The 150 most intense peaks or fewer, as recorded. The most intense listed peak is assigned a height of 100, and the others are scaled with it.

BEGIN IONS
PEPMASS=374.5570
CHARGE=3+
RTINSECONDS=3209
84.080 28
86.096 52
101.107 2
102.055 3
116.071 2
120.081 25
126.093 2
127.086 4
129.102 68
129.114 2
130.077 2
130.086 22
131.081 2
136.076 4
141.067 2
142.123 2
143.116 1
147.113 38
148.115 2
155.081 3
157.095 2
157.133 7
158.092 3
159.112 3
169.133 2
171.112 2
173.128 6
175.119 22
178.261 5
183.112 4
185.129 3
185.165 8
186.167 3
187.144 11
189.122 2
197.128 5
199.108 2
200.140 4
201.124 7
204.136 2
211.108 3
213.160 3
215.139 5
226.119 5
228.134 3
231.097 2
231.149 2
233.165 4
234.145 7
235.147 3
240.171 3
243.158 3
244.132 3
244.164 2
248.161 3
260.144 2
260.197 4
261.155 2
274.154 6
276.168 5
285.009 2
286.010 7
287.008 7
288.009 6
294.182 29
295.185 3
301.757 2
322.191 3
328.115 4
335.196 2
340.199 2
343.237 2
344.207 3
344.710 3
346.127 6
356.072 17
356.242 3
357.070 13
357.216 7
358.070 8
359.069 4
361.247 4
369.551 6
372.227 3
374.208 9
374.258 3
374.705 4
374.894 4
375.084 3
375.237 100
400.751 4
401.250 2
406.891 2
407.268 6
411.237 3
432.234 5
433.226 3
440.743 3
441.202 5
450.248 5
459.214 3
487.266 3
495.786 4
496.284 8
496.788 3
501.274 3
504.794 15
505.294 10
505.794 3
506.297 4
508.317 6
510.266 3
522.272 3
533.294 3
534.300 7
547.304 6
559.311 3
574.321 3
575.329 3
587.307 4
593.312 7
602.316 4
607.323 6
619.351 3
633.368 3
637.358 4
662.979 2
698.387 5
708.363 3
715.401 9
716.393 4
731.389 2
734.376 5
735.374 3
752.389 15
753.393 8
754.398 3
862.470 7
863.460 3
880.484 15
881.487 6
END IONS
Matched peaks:
84.080,K-NH3 immonium
86.096,L/I immonium
101.107,K immonium
102.055,E immonium
120.081,F immonium
129.102,y1-H2O
130.086,y1-NH3
147.113,y1
148.115,y1 isotope
204.136,y3++
243.158,b4++
294.182,y2
295.185,y2 isotope
328.115,int DET-H2O
346.127,int DET
372.227,int KKD
407.268,y3
432.234,y7-NH3++
440.743,y7++
459.214,int DETL
495.786,y8-H2O++
496.284,y8-NH3++
496.788,y8-NH3++ isotope
504.794,y8++
505.294,y8++ isotope
505.794,y8++ 2nd isotope
506.297,y8++ 3rd isotope
508.317,y4
619.351,y5-H2O
637.358,y5
698.387,b6-NH3
715.401,b6
734.376,y6-H2O
735.374,y6-H2O isotope
752.389,y6
753.393,y6 isotope
754.398,y6 2nd isotope
862.470,y7-H2O
863.460,y7-NH3
880.484,y7
881.487,y7 isotope
Candidates:
1. IKKDETLFK (99%)
Chemical formula: C52H88N12O15; Calculated mass: 1120.6492 Da; Intensity explained: 47%; Bond coverage: 8 of 8; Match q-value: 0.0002; Observed mass: 1120.649 Da

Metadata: Recorded for this sample: organism: Saccharomyces cerevisiae. Proteolytic enzyme: trypsin. Ions fragmented via HCD.